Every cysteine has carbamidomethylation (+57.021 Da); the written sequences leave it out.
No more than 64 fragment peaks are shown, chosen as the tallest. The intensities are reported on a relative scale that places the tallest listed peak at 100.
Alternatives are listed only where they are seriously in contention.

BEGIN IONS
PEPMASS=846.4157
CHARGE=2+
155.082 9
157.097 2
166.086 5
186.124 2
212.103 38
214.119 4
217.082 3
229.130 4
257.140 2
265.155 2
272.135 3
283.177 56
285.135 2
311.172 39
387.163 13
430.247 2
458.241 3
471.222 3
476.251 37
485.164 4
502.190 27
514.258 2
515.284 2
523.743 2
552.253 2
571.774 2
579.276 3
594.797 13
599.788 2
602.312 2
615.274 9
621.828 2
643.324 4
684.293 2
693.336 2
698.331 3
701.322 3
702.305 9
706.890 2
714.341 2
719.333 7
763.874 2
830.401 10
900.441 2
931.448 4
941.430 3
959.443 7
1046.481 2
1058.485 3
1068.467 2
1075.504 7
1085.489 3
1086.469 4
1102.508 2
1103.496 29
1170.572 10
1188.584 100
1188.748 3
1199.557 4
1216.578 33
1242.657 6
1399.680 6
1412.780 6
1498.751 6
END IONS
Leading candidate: RDDDLSKESGIPGGVF
Confidence: 99%
Next best: none found
Modified residues: none | Formula: C72H114N20O27 | Mass error: +0.4 ppm | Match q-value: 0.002 | Protein: MYG1 protein C27H6.8 (C27H6.8, O17606) | Location: 286-301 | Measured neutral mass: 1690.817 Da
Peak labels: 166.086 [y(1)]; 265.155 [y(2)]; 476.251 [y(5)]; 272.135 [b(2)]; 387.163 [b(3)]; 502.190 [b(4)]; 615.274 [b(5)]; 702.305 [b(6)]; 830.401 [b(7)]; 959.443 [b(8)]; 1046.481 [b(9)]; 523.743 [b(9)(2+)]; 1103.496 [b(10)]; 552.253 [b(10)(2+)]; 1216.578 [b(11)]; 714.341 [b(14)(2+)]; 763.874 [b(15)(2+)]; 485.164 [b(4)-NH3]; 684.293 [b(6)-H2O]; 941.430 [b(8)-H2O]; 471.222 [b(8)-H2O(2+)]; 1085.489 [b(10)-H2O]; 1086.469 [b(10)-NH3]; 1199.557 [b(11)-NH3]; 599.788 [b(11)-H2O(2+)]; 931.448 [a(8)]; 1075.504 [a(10)]; 1188.584 [a(11)]; 212.103 [PGG internal]; 214.119 [GGV internal]; 311.172 [PGGV internal]

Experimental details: The origin of the sample is Caenorhabditis elegans. Recorded for this sample: strain: syp-4::ha(ie29); gfp::cosa-1(meIs8); genotype: HA-tagged SYP-4, GFP-tagged COSA-1; material: meiotic nuclei from germline; time: young adult (48 hours after L1); medium: peptone-enriched nematode growth medium with E. coli OP50; treatment: bait: anti-HA antibody (SYP-4::HA); extract: anti-HA immunoprecipitation, in-gel digestion. The proteins underwent chymotrypsin digestion.